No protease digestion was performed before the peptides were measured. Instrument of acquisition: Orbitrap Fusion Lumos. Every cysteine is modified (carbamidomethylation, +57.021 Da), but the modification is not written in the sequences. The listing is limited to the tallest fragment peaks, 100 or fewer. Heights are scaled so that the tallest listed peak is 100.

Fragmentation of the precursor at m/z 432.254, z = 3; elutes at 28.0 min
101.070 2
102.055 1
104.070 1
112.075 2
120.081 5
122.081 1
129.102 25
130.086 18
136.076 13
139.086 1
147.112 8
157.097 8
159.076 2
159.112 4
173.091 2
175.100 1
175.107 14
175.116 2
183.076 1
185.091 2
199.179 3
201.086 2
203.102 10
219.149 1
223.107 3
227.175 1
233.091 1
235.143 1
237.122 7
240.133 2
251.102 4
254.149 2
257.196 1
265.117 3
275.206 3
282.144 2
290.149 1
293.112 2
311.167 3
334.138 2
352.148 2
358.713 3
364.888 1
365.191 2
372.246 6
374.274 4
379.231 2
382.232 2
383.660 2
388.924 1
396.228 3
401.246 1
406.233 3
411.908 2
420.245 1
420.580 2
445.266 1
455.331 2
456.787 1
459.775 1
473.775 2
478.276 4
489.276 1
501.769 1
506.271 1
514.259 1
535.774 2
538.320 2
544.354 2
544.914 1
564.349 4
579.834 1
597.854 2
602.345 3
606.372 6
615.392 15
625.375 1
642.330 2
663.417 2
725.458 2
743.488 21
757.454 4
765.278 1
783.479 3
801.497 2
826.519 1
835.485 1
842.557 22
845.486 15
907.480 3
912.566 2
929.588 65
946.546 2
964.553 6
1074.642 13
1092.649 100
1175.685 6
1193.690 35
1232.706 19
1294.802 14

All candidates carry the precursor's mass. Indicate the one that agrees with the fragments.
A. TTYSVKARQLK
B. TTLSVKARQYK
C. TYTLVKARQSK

Pick A, TTYSVKARQLK.

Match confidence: very high, 99%
Peaks accounted for:
101.070: immonium Q
129.102: y1-H2O
130.086: y1-NH3
136.076: immonium Y
147.112: y1
175.107: a2
185.091: b2-H2O
203.102: b2
223.107: internal YS-CO
233.091: internal YS-H2O
237.122: internal TY-CO
251.102: internal YS
265.117: internal TY
334.138: internal TYS-H2O
352.148: internal TYS
364.888: y9^3
372.246: y6^2
456.787: y8-NH3^2
538.320: y9-NH3^2
544.354: y4
615.392: y5
743.488: y6
842.557: y7
912.566: y8-NH3
929.588: y8
1074.642: y9-H2O
1092.649: y9
1175.685: y10-H2O
1193.690: y10